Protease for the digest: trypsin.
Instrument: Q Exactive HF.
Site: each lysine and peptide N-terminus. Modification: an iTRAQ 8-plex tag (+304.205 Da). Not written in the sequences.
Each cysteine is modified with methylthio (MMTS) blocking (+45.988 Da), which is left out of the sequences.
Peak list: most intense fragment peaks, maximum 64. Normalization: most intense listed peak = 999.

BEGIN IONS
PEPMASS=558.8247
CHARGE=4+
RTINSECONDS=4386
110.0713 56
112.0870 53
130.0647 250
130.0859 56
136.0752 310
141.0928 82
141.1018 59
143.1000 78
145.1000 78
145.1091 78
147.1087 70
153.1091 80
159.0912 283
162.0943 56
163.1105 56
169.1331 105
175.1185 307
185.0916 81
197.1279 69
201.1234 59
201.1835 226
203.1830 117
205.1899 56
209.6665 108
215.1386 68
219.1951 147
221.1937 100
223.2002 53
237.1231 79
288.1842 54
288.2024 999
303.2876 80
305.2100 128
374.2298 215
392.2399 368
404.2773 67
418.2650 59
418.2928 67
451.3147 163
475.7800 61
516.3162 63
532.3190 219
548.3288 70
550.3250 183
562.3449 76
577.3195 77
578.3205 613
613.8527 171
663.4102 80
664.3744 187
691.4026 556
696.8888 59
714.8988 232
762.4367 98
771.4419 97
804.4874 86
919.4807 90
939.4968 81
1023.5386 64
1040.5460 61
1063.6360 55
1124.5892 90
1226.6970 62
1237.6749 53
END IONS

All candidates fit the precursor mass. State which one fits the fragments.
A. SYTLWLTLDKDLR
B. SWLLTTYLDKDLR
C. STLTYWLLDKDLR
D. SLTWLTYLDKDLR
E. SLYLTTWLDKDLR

Select B (SWLLTTYLDKDLR). b and y ions matched: 7 for A, 15 for B, 7 for C, 10 for D and 7 for E.

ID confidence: 99%
Peak assignments:
112.09 R-NH3 immonium
136.08 Y immonium
159.09 W immonium
175.12 y1+
197.13 int(LT-H2O)
215.14 int(LT)
288.20 y2+
305.21 tag ion
392.24 b1+
418.27 y4++
475.78 y5++
532.32 y6++
548.33 int(DK)
550.33 a2+
578.32 b2+
613.85 y7++
663.41 a3+
664.37 y8++
691.40 b3+
714.90 y9++
762.44 y10-H2O++
771.44 y10++
804.49 b4+
1063.64 y6+
1226.70 y7+